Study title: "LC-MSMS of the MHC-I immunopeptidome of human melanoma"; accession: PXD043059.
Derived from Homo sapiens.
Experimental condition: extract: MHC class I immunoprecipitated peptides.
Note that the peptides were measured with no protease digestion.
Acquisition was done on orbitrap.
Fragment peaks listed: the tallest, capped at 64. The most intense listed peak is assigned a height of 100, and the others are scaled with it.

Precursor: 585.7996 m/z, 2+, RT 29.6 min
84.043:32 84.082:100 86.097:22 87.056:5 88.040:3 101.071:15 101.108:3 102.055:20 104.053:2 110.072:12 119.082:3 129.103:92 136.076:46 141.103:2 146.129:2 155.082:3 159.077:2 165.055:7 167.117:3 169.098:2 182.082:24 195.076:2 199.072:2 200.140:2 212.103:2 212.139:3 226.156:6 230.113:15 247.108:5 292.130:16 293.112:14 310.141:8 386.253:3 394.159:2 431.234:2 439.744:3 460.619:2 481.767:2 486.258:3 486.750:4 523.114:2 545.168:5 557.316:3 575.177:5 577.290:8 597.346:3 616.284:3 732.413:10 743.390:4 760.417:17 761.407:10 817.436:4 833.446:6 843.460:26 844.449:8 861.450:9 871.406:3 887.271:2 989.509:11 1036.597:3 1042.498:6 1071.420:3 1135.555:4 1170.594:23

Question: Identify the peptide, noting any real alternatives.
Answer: KTRGPGYTQY
ID confidence: 99%
Close rivals: nothing close

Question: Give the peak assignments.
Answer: 84.082 imm. K-17, 136.076 imm. Y, 182.082 y1, 1170.594 precursor, 760.417 b7, 292.130 y2-18, 101.071 imm. Q, 293.112 y2-17, 989.509 b9, 732.413 a7, 310.141 y2, 577.290 precursor-17(2+), 1042.498 y9, 743.390 b7-17, 486.750 b9-17(2+), 212.139 b2-18, 486.258 b9-18(2+), 597.346 b6, 101.108 a1, 386.253 b3, 212.103 internal GPG, 394.159 y3-17, 431.234 b8(2+)

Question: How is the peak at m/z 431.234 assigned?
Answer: The identity of the m/z 431.234 peak is b8(2+): the first 8 residues (KTRGPGYT), charge 2+.

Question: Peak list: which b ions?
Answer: b3, b6, b7, b8 and b9.